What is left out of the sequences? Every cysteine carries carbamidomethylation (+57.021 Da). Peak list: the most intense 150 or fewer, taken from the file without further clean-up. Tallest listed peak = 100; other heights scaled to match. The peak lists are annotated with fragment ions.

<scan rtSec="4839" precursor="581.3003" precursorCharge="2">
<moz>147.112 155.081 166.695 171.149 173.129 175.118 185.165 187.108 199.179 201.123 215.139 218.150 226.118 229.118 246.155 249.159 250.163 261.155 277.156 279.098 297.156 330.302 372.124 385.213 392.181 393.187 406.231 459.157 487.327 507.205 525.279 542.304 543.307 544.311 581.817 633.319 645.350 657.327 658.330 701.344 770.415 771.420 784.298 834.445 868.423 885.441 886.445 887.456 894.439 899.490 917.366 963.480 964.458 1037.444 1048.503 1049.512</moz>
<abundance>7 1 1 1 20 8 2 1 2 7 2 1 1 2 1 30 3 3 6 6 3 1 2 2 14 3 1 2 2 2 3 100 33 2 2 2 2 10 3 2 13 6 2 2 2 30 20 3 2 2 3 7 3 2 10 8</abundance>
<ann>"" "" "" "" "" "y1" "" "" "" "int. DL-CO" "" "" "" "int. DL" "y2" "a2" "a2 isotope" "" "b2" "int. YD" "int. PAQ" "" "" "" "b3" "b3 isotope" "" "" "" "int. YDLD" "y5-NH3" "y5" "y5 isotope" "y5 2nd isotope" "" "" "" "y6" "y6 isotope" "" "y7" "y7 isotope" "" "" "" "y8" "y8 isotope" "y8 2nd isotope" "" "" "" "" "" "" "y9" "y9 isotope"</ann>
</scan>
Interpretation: IYDLDPAQAR
Conf.: almost certain
Lower-ranked matches: none
Formula: C51H80N14O17; Calculated monoisotopic mass: 1160.5826 Da; Precursor mass error: +3.0 ppm; Explained intensity: 79%; Backbone bonds with an ion: 7 of 9; From protein: ABC-type daunorubicin resistance ATP-binding protein (drrA, Q6MHF8); Protein positions: 126-135; Residues whose order the peaks leave open: P6-Q8

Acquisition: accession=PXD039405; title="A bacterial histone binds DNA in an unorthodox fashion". Peptides were produced with trypsin as the protease. Fragmentation was done with HCD.